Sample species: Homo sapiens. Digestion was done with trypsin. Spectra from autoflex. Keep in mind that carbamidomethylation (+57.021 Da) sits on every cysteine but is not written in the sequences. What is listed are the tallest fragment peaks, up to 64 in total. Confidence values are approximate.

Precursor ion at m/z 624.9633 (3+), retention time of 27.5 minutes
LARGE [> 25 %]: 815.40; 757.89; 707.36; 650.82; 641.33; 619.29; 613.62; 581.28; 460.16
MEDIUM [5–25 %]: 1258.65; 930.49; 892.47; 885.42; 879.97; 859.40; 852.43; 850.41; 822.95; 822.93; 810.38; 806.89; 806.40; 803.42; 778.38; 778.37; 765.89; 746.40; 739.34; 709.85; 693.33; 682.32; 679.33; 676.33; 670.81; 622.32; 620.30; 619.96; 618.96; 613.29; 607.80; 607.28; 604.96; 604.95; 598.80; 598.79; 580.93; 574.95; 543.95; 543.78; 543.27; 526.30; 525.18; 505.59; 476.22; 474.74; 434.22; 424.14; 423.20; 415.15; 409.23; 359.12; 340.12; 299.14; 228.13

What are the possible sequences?
DQDTLSQHGIHDGLTVH - firm

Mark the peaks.
359.12 -> b3 | 460.16 -> b4 | 474.74 -> y9^2 | 505.59 -> y14^3 | 526.30 -> y5 | 543.27 -> y10^2 | 598.79 -> y11-NH3^2 | 618.96 -> parent-H2O^3 | 619.29 -> parent-NH3^3 | 641.33 -> y6 | 650.82 -> y12^2 | 707.36 -> y13^2 | 757.89 -> y14^2 | 778.38 -> y7 | 806.40 -> y15-H2O^2 | 806.89 -> y15-NH3^2 | 815.40 -> y15^2 | 850.41 -> b16-H2O^2 | 859.40 -> b16^2 | 930.49 -> y9-H2O